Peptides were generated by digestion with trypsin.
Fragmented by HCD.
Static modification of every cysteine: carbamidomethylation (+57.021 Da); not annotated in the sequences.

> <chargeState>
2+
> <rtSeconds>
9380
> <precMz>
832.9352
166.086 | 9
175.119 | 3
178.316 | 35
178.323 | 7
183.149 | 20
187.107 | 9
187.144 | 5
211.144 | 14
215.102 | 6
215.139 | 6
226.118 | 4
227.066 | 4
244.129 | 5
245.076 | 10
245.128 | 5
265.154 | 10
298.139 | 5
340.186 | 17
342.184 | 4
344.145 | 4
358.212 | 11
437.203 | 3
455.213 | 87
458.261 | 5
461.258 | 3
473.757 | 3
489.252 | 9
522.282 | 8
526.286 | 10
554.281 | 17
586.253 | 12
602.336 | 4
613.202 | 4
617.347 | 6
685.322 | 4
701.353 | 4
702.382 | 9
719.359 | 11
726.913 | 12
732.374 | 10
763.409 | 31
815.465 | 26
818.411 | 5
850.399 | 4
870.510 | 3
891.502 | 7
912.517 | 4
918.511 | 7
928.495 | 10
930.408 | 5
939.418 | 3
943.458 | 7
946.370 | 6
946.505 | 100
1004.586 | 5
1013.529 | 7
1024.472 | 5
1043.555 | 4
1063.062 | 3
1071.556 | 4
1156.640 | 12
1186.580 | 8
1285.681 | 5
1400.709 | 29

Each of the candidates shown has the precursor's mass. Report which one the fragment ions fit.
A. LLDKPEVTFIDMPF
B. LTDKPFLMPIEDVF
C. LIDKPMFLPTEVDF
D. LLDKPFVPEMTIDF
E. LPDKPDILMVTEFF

Pick B, LTDKPFLMPIEDVF. b and y ion matches: 3 for A, 15 for B, 3 for C, 1 for D and 2 for E.

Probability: 0.99
Interpreted peaks:
mz,ion
166.086,y1
187.144,a2
215.139,b2
265.154,y2
340.186,int(PIE)
342.184,int(LMP)
344.145,int(EDV)
358.212,int(PFL)
455.213,int(PIED)
458.261,b4
473.757,b8 2+
489.252,int(PFLM)
522.282,b9 2+
554.281,int(PIEDV)
701.353,y6-H2O
702.382,b6
719.359,y6
815.465,b7
850.399,y7
918.511,a8
928.495,b8-H2O
946.505,b8
1043.555,b9
1156.640,b10
1285.681,b11
1400.709,b12